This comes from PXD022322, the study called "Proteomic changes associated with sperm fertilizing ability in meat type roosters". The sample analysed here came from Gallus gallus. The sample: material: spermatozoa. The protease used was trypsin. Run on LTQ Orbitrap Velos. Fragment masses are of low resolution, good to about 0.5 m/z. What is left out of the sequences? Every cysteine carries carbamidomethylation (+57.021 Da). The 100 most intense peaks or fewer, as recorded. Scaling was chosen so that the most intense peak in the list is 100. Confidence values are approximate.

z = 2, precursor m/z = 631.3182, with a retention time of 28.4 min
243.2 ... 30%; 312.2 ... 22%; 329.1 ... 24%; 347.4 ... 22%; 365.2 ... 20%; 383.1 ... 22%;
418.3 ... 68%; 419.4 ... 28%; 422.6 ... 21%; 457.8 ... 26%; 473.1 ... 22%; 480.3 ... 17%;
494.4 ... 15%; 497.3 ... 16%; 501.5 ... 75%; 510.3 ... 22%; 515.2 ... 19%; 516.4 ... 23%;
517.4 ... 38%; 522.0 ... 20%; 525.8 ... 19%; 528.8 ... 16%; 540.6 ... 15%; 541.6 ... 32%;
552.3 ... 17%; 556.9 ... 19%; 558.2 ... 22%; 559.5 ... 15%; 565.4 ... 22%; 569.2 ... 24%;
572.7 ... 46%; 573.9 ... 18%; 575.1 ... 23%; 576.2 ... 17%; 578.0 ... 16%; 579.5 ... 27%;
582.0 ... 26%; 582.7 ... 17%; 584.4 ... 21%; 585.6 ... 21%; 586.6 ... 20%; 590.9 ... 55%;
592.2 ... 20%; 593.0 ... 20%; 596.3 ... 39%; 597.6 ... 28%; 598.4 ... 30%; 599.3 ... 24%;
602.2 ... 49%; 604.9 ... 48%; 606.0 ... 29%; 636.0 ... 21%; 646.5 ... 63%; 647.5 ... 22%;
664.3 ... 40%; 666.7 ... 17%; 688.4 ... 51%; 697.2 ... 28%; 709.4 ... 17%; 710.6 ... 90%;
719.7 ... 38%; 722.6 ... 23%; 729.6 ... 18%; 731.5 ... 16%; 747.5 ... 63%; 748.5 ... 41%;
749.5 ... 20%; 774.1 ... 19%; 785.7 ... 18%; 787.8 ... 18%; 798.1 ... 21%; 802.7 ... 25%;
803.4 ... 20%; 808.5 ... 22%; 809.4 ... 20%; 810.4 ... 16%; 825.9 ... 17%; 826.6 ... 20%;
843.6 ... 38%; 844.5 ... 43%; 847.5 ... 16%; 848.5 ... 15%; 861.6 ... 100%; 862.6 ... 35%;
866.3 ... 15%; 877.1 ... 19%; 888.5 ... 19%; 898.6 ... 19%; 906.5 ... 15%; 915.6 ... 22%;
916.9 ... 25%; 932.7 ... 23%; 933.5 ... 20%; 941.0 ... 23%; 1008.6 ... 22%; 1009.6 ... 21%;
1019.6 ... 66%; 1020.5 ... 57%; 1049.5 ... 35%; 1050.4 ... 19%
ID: EISANTEVAEAK 99%
PTMs: none | Elemental formula: C52H88N14O22 | Monoisotopic mass: 1260.6198 Da | Mass error: +1.7 ppm | Matched intensity: 24% | Bond coverage: 8 of 11 | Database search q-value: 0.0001 | Protein match: Dynein axonemal heavy chain 10 (DNAH10, A0A8V1A6M2) | Location: 3217-3228 | Organism: Gallus gallus | Measured neutral mass: 1260.622 Da
Annotated peaks: 861.6 y8 | 418.3 y4 | 1019.6 y10 | 747.5 y7 | 646.5 y6 | 844.5 b8 | 517.4 y5 | 862.6 y8 isotope | 243.2 b2 | 598.4 b6-H2O | 932.7 y9 | 347.4 y3 | 312.2 b3-H2O | 915.6 b9 | 647.5 y6 isotope | 497.3 b5-H2O